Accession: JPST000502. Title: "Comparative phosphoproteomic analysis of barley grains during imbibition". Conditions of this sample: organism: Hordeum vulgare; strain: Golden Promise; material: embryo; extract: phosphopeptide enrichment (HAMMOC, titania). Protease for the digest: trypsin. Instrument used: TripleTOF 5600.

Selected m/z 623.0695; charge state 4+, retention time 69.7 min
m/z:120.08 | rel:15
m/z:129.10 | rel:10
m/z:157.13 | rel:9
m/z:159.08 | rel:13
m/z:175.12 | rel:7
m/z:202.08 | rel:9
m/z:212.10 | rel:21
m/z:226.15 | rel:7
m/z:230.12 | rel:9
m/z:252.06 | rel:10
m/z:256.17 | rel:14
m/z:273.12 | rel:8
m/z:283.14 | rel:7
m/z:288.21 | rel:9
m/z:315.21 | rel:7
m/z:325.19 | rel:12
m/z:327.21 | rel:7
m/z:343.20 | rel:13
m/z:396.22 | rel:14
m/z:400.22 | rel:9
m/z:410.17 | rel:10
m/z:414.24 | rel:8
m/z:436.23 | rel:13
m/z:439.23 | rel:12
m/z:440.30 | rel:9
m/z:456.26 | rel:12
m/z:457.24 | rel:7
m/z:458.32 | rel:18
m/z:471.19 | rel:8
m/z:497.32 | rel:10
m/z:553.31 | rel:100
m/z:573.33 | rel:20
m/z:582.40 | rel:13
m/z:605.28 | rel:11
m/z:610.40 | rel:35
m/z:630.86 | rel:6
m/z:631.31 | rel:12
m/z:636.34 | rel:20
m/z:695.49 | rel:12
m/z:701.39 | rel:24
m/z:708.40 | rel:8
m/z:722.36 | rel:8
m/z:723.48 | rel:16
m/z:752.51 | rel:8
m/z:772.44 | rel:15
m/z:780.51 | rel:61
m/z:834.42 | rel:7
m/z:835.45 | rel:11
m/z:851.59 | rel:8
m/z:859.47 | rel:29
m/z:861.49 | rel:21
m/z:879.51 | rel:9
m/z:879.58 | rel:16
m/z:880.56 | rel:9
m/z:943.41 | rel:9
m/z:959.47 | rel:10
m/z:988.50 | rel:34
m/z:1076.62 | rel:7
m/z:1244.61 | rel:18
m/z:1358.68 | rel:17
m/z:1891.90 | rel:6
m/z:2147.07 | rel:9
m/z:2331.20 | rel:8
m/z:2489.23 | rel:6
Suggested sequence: ASALAALSNAFNPSSKPKT[Phospho]PPPSR
Match probability: 0.95
Precursor error: +0.5 ppm
Cleavages seen: 11 of 23
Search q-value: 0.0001
Measured neutral mass: 2488.249 Da
Order not fixed by the main ion series: A1-S2, A6-L7, S8-N12, S14-K16, P17-T19, P21-S23
Explained peaks: 120.08 = imm F | 159.08 = b(2) | 175.12 = y(1) | 202.08 = internal SN | 212.10 = b(3)-H2O | 226.15 = internal KP | 230.12 = b(3) | 256.17 = internal ALA | 315.21 = a(4) | 325.19 = b(4)-H2O | 327.21 = internal ALAA | 343.20 = b(4) | 396.22 = b(5)-H2O | 400.22 = internal PSSK | 414.24 = b(5) | 439.23 = y(4)-NH3 | 456.26 = y(4) | 553.31 = y(5) | 630.86 = y(12)-H3PO4++ | 631.31 = y(11)++ | 636.34 = y(6)-H3PO4 | 861.49 = y(8)-H3PO4 | 959.47 = y(8) | 1076.62 = y(10)-H3PO4 | 1244.61 = y(11)-NH3 | 1358.68 = y(12) | 1891.90 = y(17) | 2147.07 = y(20) | 2331.20 = y(22)